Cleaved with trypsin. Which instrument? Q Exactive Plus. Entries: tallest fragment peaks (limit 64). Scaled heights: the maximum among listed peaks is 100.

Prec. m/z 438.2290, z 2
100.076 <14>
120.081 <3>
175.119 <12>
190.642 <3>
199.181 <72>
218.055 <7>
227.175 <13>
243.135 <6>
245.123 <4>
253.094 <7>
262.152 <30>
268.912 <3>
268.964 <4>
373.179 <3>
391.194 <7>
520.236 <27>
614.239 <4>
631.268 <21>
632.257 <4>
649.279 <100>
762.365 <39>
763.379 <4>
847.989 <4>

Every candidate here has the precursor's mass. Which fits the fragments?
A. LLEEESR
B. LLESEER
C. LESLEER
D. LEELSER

Chosen: A (LLEEESR). Matched b and y ions by option: 7 for A, 5 for B, 3 for C and 4 for D.

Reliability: 0.99
Interpreted peaks:
175.119 y1
262.152 y2
391.194 y3
520.236 y4
649.279 y5
762.365 y6
227.175 b2
245.123 y2-NH3
373.179 y3-H2O
631.268 y5-H2O
632.257 y5-NH3
199.181 a2
243.135 internal LE